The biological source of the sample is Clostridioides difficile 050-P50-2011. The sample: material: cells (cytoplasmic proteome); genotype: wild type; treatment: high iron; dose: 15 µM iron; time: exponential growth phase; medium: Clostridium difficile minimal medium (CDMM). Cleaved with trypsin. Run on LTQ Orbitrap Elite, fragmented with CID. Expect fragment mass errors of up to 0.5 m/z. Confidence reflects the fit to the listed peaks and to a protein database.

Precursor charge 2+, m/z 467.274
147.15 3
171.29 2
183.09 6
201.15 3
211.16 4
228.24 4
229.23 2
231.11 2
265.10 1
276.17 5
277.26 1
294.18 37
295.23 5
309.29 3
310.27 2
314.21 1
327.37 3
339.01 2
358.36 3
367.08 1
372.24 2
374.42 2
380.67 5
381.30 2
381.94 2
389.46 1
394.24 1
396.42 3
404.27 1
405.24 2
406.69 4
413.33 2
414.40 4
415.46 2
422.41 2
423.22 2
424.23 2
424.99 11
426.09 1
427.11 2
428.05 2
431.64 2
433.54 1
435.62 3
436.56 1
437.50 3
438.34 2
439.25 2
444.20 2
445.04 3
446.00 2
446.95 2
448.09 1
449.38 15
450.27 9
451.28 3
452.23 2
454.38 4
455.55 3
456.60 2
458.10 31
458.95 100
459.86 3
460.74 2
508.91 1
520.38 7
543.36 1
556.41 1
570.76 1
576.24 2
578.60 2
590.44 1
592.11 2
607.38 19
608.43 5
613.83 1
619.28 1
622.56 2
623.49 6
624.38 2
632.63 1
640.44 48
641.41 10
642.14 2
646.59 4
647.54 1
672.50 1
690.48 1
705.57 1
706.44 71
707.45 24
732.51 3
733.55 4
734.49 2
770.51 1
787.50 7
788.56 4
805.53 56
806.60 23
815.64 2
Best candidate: KVVSPEFK
Probability: 0.99
Mods: none
Chemical formula: C44H72N10O12
Calculated monoisotopic mass: 932.5331 Da
Share of listed intensity explained: 55%
Cleavages seen: 6 of 7
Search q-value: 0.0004
Ion assignments: y1+ at 147.15 | b2-NH3+ at 211.16 | b2+ at 228.24 | y2+ at 294.18 | b3-H2O+ at 309.29 | b3+ at 327.37 | b4-H2O+ at 396.42 | b4+ at 414.40 | precursor-H2O++ at 458.10 | y4+ at 520.38 | y5+ at 607.38 | y5+ iso1 at 608.43 | b6-NH3+ at 623.49 | b6-NH3+ iso1 at 624.38 | b6+ at 640.44 | b6+ iso1 at 641.41 | y6+ at 706.44 | y6+ iso1 at 707.45 | y7+ at 805.53 | y7+ iso1 at 806.60